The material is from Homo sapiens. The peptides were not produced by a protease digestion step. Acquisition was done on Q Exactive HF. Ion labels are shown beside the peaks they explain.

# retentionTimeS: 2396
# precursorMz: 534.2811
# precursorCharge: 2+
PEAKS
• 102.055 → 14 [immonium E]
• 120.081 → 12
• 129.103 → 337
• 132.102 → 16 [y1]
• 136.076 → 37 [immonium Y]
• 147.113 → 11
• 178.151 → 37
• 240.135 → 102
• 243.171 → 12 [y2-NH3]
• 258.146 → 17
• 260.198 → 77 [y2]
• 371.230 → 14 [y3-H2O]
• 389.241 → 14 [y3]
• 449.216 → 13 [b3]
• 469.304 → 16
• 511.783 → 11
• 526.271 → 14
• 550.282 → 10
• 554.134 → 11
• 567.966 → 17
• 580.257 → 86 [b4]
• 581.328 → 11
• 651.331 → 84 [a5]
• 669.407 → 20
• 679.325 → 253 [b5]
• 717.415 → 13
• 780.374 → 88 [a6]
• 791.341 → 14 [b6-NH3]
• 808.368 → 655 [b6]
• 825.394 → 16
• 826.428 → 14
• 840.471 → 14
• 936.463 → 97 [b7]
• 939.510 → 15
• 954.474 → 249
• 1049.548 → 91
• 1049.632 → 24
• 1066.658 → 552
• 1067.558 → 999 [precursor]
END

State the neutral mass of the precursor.
From (m/z − 1.00728) × 2 we get 1066.548 Da.

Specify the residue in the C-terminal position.
It is leucine or isoleucine (L/I).

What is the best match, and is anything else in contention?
{"REYMVEKI": "99%"}

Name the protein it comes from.
Squalene monooxygenase (SQLE, Q14534), residues 357 to 364.

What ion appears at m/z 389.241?
That peak, m/z 389.241, is y3: the last 3 residues (EKI), charge 1+.

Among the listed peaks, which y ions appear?
y1, y2 and y3.

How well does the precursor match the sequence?
The theoretical value, m/z 534.2813, yields a relative error of -0.4 ppm.